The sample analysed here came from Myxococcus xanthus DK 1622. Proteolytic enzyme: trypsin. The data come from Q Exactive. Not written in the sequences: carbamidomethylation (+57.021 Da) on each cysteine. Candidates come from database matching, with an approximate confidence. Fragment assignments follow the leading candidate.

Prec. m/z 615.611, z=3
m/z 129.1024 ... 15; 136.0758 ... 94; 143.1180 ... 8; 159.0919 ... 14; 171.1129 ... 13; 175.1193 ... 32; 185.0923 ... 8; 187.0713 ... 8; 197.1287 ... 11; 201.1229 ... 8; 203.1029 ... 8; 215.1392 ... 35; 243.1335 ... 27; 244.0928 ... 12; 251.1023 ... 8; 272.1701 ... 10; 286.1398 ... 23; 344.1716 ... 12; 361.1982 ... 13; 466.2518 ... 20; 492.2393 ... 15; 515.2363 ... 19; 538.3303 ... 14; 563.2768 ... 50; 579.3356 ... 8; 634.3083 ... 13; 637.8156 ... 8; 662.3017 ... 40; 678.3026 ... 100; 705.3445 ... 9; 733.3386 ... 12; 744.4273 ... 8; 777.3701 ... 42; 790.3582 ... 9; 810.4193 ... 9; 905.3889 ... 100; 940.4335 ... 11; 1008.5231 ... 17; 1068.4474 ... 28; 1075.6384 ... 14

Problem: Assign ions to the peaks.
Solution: {"y1+": 175.1193, "y2+": 361.1982, "y3+": 492.2393, "y4+": 563.2768, "y5+": 678.3026, "y6+": 777.3701, "y7+": 940.4335, "b4+": 515.2363, "b5+": 662.3017, "b6+": 733.3386, "b7+": 790.3582, "b8+": 905.3889, "b9+": 1068.4474, "y2-NH3+": 344.1716, "a5+": 634.3083, "a6+": 705.3445, "DA internal": 187.0713, "AGD internal": 244.0928, "VDA internal": 286.1398, "imm. Y": 136.0758, "imm. W": 159.0919}

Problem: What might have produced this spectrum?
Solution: RDWGFAGDYVDAMWR
Posterior probability: 99%

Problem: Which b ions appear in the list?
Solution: b4, b5, b6, b7, b8 and b9.

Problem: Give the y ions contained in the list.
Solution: y1, y2, y3, y4, y5, y6 and y7.